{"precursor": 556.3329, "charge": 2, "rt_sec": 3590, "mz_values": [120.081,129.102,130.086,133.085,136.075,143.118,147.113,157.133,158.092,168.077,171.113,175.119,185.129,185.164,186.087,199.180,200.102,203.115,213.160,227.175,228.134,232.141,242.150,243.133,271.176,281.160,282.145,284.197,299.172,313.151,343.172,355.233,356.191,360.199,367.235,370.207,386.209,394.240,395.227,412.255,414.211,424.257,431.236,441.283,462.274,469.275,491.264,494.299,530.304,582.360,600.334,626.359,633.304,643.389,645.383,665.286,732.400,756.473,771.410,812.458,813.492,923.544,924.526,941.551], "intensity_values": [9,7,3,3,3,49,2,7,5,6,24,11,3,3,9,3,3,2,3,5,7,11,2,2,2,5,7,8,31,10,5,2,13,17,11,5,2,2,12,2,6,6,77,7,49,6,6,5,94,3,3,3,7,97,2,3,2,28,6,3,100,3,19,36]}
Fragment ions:
- y1 +R, 175.119
- y2 +G, 232.141
- y3 +Q, 360.199
- y4 +A, 431.236
- y5 +V, 530.304
- y6 +L, 643.389
- y7 +L, 756.473
- y8 +G, 813.492
- y9 +Q, 941.551
- b2 +AV, 171.113
- b3 +Q, 299.172
- b4 +G, 356.191
- b5 +L, 469.275
- b6 +L, 582.360
- y1-NH3, 158.092
- y3-NH3, 343.172
- y4-NH3, 414.211
- y6-NH3, 626.359
- y9-NH3, 924.526
- b3-H2O, 281.160
- b3-NH3, 282.145
- a2, 143.118
- a3, 271.176
- a5, 441.283
- internal LV-CO, 185.164
- internal QG, 186.087
- internal LL-CO, 199.180
- internal AQ, 200.102
- internal LV, 213.160
- internal LL, 227.175
- internal VQ, 228.134
- internal GLL, 284.197
- internal QGLL, 412.255
Leading candidate: AVQGLLVAQGR (prob. 99%)
Mods: none | Elemental formula: C48H86N16O14 | Calculated mass: 1110.6509 Da | Mass error: +0.3 ppm | Matched intensity: 79% | Bonds covered: 9 of 10

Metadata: The sample is from Homo sapiens. Fragmentation | HCD.